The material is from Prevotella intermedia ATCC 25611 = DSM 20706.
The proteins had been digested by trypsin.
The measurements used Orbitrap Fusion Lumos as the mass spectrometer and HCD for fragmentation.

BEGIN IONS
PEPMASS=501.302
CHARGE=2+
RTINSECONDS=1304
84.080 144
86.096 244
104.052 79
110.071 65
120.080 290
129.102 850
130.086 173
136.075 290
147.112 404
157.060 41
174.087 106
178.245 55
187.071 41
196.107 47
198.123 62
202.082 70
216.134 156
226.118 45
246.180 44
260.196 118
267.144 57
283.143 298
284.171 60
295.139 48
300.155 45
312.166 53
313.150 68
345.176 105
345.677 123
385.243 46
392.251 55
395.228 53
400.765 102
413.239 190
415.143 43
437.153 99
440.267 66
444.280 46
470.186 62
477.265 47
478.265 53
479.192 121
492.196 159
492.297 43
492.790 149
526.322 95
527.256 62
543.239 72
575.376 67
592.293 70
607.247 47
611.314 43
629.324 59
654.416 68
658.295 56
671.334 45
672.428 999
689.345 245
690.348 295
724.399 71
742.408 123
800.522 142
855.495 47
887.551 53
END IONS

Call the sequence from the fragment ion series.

Precursor m/z = 501.302, charge = 2+, neutral mass = 1000.589 Da.

y series, read from the C-terminus, starting from water plus a proton (19.018):
y1 147.112: +128.094 = K
y2 260.196: +113.084 = L/I
y ion 575.376: +315.180 = an open gap
y ion 672.428: +97.052 = P
y ion 800.522: +128.094 = K
y ion 887.551: +87.029 = S
Subtracting the last y ion from MH+: 114.05 = N

Take a proton (1.007) as the start and read the b series from the N-terminus:
b2 202.082: +201.075 = maybe N + S; order not shown
b ion 629.324: +427.242 = an open gap
b ion 742.408: +113.084 = L/I
b ion 855.495: +113.087 = L/I
What is left from the last b ion to MH+ less water: 128.09 = K

The complement of y 575.376 lies 202.10 from b 629.324: maybe A + M, or T + T; order not shown

Putting the steps together: NSKP[202.10 Da]LLK. This is not a full sequence. Any L could be I.

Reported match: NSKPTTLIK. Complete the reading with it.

- TT: calculated 202.095, observed 202.10
The whole peptide comes to 1000.592 Da, against 1000.589 measured.

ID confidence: firm
Fragment annotation:
84.08: immonium K-17
86.10: immonium L/I
129.10: y1-18
130.09: y1-17
147.11: y1
174.09: a2
198.12: int. SK-18
202.08: b2
216.13: int. SK
260.20: y2
300.16: int. PTT
312.17: b3-18
313.15: b3-17
392.25: y7-17(2+)
400.77: y7(2+)
413.24: int. PTTL
444.28: y8(2+)
492.30: parent-18(2+)
492.79: parent-17(2+)
526.32: int. PTTLI
575.38: y5
611.31: b6-18
629.32: b6
654.42: y6-18
672.43: y6
724.40: b7-18
742.41: b7
800.52: y7
855.50: b8
887.55: y8